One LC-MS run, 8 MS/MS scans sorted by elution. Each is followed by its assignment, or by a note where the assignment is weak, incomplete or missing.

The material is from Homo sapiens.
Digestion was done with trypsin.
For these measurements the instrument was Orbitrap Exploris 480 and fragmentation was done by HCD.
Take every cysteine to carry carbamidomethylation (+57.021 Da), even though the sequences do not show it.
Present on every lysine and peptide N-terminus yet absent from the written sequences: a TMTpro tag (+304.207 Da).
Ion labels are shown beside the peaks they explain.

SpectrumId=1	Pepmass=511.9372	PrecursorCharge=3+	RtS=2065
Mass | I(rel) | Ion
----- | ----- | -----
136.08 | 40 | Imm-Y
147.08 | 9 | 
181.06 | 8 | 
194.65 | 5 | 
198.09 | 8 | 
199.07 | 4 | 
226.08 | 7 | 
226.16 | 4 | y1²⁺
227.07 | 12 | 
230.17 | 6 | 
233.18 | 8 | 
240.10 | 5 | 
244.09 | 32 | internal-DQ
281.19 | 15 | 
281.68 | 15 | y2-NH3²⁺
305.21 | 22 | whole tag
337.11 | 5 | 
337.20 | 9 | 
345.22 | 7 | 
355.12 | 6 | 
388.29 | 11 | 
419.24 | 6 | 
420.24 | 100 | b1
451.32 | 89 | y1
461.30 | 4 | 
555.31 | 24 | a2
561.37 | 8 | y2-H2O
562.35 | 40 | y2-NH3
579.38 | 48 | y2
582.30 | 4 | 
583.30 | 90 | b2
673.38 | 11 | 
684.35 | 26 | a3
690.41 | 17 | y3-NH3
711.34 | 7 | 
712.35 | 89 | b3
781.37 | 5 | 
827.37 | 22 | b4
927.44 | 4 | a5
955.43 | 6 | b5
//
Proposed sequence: DYEDQQK (prob. 99%)
Precursor mass error: -4.6 ppm | Precursor neutral mass: 1532.790 Da | Stretches of unproven order: none

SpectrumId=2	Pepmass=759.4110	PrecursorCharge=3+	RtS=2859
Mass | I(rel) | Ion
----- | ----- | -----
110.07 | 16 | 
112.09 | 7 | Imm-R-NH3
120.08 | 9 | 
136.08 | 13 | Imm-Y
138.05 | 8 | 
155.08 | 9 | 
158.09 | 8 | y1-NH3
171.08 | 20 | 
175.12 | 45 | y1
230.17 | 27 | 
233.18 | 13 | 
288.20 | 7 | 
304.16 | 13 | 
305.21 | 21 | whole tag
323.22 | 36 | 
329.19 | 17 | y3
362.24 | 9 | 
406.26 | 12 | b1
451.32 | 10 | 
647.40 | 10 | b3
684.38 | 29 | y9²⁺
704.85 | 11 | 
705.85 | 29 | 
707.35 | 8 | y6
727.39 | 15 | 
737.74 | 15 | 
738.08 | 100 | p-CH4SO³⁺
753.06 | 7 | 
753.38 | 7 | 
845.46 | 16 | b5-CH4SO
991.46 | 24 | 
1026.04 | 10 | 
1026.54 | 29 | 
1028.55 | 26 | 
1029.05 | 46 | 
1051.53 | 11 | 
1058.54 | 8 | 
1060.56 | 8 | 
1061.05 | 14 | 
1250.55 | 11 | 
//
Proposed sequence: TLQM(+15.99)DKVEQSYPGR (prob. 90%)
Precursor mass error: -0.7 ppm | Precursor neutral mass: 2275.211 Da | Stretches of unproven order: L2-Q3, M4-D5, K6-E8, Q9-Y11, P12-G13

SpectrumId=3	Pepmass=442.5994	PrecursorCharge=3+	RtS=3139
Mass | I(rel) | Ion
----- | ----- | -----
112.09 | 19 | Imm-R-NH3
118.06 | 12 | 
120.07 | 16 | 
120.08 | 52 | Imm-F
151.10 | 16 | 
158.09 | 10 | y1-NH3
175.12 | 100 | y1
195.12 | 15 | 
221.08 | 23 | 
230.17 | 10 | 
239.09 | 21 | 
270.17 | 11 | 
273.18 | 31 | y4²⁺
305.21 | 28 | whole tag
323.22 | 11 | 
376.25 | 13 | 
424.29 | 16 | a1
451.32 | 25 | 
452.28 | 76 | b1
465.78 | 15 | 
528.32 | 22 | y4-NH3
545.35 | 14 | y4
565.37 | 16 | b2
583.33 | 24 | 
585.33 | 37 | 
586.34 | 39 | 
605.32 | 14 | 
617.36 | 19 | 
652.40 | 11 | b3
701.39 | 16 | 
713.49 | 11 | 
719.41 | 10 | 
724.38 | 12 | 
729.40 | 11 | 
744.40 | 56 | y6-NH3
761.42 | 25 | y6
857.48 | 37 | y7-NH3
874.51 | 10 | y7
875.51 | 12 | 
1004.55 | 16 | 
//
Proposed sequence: FISETLRR (prob. 99%)
Precursor mass error: -1.8 ppm | Precursor neutral mass: 1324.776 Da | Stretches of unproven order: T5-R7

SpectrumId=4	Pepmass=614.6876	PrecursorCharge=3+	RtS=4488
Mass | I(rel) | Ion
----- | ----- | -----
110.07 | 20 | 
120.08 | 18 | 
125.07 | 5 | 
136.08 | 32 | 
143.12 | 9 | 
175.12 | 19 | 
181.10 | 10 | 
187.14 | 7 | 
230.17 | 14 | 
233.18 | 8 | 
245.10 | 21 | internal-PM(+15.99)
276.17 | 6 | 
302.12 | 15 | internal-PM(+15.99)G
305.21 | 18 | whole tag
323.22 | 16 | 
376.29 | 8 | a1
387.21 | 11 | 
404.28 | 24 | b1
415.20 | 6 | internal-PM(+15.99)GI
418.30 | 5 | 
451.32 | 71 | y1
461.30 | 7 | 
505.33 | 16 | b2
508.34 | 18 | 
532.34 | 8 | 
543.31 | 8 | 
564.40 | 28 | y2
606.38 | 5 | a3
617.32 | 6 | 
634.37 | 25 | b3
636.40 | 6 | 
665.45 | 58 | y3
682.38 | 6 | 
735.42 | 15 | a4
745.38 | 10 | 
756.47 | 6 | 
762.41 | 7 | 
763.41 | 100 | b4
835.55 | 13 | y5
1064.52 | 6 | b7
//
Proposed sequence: VTEEPM(+15.99)GITLK (prob. 99%)
Precursor mass error: -3.0 ppm | Precursor neutral mass: 1841.041 Da | Stretches of unproven order: P5-M6

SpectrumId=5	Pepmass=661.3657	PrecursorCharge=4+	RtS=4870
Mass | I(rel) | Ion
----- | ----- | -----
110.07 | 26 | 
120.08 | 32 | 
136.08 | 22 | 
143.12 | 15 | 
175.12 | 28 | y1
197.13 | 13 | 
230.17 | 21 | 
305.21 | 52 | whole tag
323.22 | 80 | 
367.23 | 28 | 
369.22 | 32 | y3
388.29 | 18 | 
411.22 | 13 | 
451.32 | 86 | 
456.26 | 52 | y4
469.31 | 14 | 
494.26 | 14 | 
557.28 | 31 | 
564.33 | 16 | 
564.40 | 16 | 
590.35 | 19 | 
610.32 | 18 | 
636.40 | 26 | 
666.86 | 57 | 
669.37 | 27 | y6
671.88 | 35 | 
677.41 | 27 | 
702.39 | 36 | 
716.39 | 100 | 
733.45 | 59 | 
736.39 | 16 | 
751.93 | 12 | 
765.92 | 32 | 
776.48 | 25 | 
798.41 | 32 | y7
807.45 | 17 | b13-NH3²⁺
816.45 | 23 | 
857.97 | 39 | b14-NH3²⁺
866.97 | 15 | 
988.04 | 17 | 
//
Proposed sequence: DTLTSRPAQGVVTTLENVSPPR (prob. 60%)
Precursor neutral mass: 2641.434 Da

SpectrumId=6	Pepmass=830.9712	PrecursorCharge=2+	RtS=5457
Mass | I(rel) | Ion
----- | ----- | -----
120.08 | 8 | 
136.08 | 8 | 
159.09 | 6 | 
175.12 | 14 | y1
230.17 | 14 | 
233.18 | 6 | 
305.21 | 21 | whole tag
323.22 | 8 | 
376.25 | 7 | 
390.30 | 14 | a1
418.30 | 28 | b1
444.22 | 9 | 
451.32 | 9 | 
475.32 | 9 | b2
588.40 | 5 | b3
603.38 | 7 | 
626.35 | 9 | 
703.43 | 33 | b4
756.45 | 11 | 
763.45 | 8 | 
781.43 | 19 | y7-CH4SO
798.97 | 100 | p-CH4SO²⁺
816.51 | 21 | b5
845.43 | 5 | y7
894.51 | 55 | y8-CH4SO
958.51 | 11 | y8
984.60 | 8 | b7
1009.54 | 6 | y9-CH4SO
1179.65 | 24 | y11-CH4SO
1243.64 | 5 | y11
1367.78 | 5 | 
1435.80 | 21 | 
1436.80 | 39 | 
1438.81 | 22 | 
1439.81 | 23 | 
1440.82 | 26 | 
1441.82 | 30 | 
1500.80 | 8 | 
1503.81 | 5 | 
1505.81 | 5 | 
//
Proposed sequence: IGLDLPALNM(+15.99)QR (prob. 99%)
Precursor mass error: -1.5 ppm | Precursor neutral mass: 1659.928 Da | Stretches of unproven order: P6-A7, L8-Q11

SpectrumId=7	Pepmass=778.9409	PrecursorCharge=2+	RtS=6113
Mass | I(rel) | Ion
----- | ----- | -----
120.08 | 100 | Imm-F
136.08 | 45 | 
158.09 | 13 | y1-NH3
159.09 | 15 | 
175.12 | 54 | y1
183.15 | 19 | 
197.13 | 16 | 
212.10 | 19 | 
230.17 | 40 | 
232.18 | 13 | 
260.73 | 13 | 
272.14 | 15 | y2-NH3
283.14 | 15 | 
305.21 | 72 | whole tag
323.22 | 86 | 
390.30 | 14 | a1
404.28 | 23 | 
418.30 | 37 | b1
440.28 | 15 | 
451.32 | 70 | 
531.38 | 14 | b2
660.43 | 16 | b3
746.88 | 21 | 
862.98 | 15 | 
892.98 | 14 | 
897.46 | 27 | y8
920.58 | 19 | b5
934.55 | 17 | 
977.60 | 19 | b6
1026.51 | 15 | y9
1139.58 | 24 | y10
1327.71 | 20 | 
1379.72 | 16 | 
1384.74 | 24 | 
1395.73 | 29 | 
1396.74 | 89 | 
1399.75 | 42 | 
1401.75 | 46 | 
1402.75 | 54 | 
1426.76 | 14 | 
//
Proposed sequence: LLEFIGFSGNR (prob. 99%)
Precursor mass error: -0.7 ppm | Precursor neutral mass: 1555.867 Da | Stretches of unproven order: F4-I5, F7-N10

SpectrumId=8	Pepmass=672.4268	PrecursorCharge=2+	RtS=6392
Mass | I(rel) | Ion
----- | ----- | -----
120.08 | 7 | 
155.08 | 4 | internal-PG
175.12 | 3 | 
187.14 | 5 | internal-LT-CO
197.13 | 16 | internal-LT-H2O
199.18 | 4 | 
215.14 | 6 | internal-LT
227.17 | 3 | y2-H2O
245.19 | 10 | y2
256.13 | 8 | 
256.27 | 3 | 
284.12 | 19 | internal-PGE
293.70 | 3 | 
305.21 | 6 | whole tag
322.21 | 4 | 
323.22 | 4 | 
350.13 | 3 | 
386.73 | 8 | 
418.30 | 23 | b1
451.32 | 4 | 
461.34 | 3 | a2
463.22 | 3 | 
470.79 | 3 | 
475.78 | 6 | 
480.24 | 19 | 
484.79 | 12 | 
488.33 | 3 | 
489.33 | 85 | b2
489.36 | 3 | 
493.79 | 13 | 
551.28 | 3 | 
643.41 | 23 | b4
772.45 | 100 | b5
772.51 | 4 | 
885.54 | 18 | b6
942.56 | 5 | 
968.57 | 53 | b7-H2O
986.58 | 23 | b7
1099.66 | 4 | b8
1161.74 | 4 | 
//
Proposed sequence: LAPGELTIIL (prob. 99%)
Precursor mass error: -0.4 ppm | Precursor neutral mass: 1342.839 Da | Stretches of unproven order: P3-G4